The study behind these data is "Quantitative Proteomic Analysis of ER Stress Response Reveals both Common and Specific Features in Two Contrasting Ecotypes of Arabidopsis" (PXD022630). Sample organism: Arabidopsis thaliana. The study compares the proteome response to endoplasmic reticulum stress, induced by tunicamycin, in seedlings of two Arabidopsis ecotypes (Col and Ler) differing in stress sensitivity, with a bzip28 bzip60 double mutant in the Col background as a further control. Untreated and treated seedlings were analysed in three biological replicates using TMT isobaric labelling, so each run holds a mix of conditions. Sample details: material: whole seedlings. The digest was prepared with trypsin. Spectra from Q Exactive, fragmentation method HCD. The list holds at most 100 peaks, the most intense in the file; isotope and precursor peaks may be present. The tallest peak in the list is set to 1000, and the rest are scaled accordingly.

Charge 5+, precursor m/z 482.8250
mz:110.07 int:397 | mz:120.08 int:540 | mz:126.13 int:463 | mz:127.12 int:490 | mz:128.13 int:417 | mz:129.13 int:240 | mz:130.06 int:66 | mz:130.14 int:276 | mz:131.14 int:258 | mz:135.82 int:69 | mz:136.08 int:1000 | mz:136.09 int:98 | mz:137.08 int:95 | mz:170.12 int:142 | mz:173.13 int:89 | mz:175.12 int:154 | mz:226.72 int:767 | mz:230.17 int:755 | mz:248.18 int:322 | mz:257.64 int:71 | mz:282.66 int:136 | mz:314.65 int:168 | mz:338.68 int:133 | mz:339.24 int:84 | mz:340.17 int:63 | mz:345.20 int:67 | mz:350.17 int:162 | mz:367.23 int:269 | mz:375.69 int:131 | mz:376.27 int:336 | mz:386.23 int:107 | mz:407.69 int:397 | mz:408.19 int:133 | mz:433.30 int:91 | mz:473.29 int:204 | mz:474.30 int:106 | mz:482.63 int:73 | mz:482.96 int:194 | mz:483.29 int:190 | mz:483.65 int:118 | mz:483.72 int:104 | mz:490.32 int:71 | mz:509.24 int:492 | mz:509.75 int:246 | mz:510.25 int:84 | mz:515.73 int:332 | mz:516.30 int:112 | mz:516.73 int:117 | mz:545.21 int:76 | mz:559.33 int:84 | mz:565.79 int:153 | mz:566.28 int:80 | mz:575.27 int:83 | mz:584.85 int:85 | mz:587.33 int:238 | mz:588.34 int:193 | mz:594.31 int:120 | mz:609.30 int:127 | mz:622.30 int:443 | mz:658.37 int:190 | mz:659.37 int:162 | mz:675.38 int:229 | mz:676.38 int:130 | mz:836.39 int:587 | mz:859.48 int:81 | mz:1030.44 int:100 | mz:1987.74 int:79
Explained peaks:
110.07,Imm-H
120.08,Imm-F
126.13,reporter
127.12,reporter
128.13,reporter
129.13,reporter
130.14,reporter
131.14,reporter
136.08,Imm-Y
137.08,Imm-Y 13C
230.17,cleaved tag
257.64,b(2)^2
314.65,b(3)^2
339.24,a(1)
350.17,b(4)^2
367.23,b(1)
376.27,y(1)
407.69,b(5)^2
408.19,b(5)^2 13C
473.29,y(2)-17
474.30,y(2)-17 13C
490.32,y(2)
509.24,y(7)^2
509.75,y(7)^2 13C
510.25,y(7)^2 13C2
515.73,b(7)^2
565.79,y(8)^2
566.28,y(8)^2 13C
609.30,y(9)^2
1030.44,b(7)
Candidate: (+229.16)-HM(+15.99)NADTDYSIAEAAFNK(+229.16), carrying a calcium ion in place of two protons (+37.947 Da) at an undetermined site (fairly high)
Protein match: Maltose/maltodextrin-binding periplasmic protein (malE, P0AEX9) | Organism: Escherichia coli